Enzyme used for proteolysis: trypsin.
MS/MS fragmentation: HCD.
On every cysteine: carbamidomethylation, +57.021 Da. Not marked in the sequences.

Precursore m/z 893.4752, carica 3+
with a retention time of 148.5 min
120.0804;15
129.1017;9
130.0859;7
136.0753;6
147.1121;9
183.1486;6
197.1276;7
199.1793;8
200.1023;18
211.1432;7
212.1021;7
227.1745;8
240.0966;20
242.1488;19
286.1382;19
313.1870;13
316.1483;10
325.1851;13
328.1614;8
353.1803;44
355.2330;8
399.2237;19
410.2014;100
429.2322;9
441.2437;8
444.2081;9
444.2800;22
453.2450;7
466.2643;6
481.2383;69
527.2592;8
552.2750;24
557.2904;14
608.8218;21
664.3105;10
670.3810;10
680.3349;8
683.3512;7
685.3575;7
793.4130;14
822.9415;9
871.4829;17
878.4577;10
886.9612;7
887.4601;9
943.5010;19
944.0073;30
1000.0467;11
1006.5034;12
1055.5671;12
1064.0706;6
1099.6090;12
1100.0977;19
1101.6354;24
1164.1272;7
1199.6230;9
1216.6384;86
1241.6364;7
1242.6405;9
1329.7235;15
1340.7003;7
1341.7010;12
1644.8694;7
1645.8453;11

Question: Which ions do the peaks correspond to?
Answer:
y1	147.1121
y4	527.2592
y5	664.3105
y8	1006.5034
y10	1216.6384
y10²⁺	608.8218
y11	1329.7235
y14	1644.8694
y14²⁺	822.9415
y15²⁺	886.9612
y16²⁺	943.5010
y17²⁺	1000.0467
y18²⁺	1064.0706
y19²⁺	1099.6090
b2	240.0966
b3	353.1803
b4	410.2014
b5	481.2383
b6	552.2750
b7	680.3349
b8	793.4130
y1-H2O	129.1017
y1-NH3	130.0859
y10-NH3	1199.6230
y15-NH3²⁺	878.4577
y18-NH3²⁺	1055.5671
a2	212.1021
a3	325.1851
a5	453.2450
int(LP-CO)	183.1486
int(IL-CO)	199.1793
int(AQ)	200.1023
int(LP)	211.1432
int(IL)	227.1745
int(QL)	242.1488
int(AQI)	313.1870
int(SDL)	316.1483
int(GAAQ)	328.1614
int(QIL)	355.2330
int(SDLL)	429.2322
int(LQSD)	444.2081
y15²⁺ isotope	887.4601
y16²⁺ isotope	944.0073

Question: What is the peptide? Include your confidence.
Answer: (pyro)-QQLGAAQILQSDLLPILTQHHQDK
Chance of being right: 99%

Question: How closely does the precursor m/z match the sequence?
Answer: Theoretical m/z 893.4802; mass error -5.6 ppm.

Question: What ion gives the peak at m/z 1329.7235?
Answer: The ion y11 accounts for m/z 1329.7235: the last 11 residues (LPILTQHHQDK), charge 1+.

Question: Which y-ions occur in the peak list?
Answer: y1, y4, y5, y8, y10, y11, y14, y15, y16, y17, y18 and y19.

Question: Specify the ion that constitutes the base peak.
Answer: m/z 410.2014 is assigned as b4, that is, the first 4 residues (QQLG), charge 1+.